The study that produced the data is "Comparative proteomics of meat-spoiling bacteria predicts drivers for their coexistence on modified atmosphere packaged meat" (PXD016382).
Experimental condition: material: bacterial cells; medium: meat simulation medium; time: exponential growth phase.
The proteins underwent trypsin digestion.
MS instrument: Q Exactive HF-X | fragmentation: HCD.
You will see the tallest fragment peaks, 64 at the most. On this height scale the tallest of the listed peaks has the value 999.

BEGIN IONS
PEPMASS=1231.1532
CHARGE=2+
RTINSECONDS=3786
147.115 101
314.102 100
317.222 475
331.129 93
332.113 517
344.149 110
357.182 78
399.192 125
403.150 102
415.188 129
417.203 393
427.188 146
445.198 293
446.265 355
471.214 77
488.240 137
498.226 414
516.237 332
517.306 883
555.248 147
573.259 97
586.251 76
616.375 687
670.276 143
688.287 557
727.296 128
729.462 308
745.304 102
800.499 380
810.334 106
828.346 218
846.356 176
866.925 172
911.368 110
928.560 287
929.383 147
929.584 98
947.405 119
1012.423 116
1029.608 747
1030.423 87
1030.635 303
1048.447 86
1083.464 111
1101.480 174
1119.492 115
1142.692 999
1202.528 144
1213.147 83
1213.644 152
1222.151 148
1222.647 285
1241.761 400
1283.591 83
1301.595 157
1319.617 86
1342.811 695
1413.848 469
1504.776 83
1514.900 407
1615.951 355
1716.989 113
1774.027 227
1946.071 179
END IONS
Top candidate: TN(+0.98)DIAGDGTTTATVLTQAIVAEGLK
Certainty: fairly confident, 95%
Not ruled out: none found
Mods: deamidation on N2 | Monoisotopic mass: 2460.2595 Da | Mass error: +13.1 ppm | Intensity explained: 87% | Bond coverage: 21 of 24 | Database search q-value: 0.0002
Labelled peaks:
147.115	y1
317.222	y3
446.265	y4
517.306	y5
616.375	y6
729.462	y7
800.499	y8
928.560	y9
1029.608	y10
1142.692	y11
1241.761	y12
1342.811	y13
1413.848	y14
1514.900	y15
1615.951	y16
1716.989	y17
1774.027	y18
1946.071	y20
332.113	b3
445.198	b4
516.237	b5
573.259	b6
688.287	b7
745.304	b8
846.356	b9
947.405	b10
1048.447	b11
1119.492	b12
1319.617	b14
314.102	b3-H2O
427.188	b4-H2O
498.226	b5-H2O
555.248	b6-H2O
670.276	b7-H2O
727.296	b8-H2O
828.346	b9-H2O
1101.480	b12-H2O
1202.528	b13-H2O
1301.595	b14-H2O
417.203	a4
488.240	a5
1222.151	p-H2O²⁺
1222.647	p-NH3²⁺
331.129	internal-GDGT
344.149	internal-N(+0.98)DI
357.182	internal-DIAG
415.188	internal-N(+0.98)DIA